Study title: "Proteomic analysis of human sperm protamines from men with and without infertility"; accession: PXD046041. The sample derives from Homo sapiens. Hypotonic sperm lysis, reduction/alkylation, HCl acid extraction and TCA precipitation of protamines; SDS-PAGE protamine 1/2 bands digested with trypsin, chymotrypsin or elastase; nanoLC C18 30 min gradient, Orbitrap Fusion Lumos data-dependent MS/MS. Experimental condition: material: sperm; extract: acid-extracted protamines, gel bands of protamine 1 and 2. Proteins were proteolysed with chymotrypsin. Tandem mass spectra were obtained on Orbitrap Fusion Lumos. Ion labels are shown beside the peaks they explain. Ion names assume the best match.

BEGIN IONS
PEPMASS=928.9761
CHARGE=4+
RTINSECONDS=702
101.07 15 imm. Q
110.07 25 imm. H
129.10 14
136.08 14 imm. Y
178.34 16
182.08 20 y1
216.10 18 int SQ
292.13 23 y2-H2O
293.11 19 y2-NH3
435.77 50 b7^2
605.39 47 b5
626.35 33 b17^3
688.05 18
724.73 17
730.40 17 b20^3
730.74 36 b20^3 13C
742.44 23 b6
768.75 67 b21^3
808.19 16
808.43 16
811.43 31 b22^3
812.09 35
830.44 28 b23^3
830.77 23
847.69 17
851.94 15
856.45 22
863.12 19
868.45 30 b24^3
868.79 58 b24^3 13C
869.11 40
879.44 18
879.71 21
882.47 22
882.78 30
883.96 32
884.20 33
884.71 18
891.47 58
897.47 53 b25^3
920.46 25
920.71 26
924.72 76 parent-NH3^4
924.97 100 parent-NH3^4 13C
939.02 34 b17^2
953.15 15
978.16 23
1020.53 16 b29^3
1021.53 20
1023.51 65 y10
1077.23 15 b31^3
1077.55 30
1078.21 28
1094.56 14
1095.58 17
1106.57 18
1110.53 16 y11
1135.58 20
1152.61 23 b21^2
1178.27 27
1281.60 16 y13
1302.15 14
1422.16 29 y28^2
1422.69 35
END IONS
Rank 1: RVVIHHKGGKAHRGTQNPSQDQGNSPSGKGISSQY
Match confidence: 90%
Close rivals: none close
Modifications: none | Formula: C155H250N56O51 | Calculated monoisotopic mass: 3711.8690 Da | Precursor error: +1.7 ppm | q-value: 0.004 | Source protein: Semenogelin-1 (SEMG1, P04279) | Position in protein: 125-159 | Neutral mass: 3711.875 Da | Cleavage: one end was not made by the enzyme | Order taken from the database: R1-H5, G8-N17, P18-Q20, P26-K29, G30-I31, S32-Q34